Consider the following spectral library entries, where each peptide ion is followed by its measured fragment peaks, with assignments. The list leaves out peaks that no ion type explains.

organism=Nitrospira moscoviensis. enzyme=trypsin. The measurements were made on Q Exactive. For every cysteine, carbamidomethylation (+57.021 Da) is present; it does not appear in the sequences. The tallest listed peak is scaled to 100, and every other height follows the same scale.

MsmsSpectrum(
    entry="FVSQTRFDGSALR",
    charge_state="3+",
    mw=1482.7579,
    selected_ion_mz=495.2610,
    peakList={112.09: (3, "R-NH3 immonium"), 120.08: (100, "F immonium"), 158.09: (4, "y1-NH3"), 175.12: (20, "y1"), 216.10: (6, "internal SQ"), 219.15: (41, "a2"), 247.14: (5, "b2"), 271.18: (2, "y2-NH3"), 503.30: (13, "y5"), 610.31: (3, "y11-H2O 2+"), 618.32: (3, "y6"), 619.32: (43, "y11 2+"), 668.85: (9, "y12 2+"), 765.39: (6, "y7"), 1005.52: (4, "y9-NH3")}
)
P(correct): 99%